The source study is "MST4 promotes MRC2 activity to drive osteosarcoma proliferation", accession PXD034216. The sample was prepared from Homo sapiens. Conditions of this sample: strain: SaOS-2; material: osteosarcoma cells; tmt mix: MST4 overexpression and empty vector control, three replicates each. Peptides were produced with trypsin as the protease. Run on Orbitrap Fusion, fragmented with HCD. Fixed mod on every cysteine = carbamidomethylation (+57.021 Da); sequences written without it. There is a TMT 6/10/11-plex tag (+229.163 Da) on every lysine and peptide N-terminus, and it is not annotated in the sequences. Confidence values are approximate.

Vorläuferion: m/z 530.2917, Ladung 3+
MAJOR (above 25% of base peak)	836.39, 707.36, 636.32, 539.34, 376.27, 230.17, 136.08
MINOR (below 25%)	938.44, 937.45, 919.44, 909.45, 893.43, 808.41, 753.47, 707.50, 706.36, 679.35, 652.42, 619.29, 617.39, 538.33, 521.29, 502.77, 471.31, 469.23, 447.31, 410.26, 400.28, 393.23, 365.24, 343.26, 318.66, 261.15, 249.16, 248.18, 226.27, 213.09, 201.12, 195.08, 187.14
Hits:
#1 YQDAETLYK (confident, 99%)
Modified residues: only the fixed ones | Mass error: -1.1 ppm | Cleavages seen: 8 of 8 | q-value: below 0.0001 | Observed mass: 1587.853 Da
Annotated peaks: 376.27 -> y1 | 539.34 -> y2 | 652.42 -> y3 | 753.47 -> y4 | 393.23 -> b1 | 521.29 -> b2 | 636.32 -> b3 | 707.36 -> b4 | 836.39 -> b5 | 937.45 -> b6 | 619.29 -> b3-NH3 | 919.44 -> b6-H2O | 365.24 -> a1 | 909.45 -> a6 | 136.08 -> Y immonium | 230.17 -> tag ion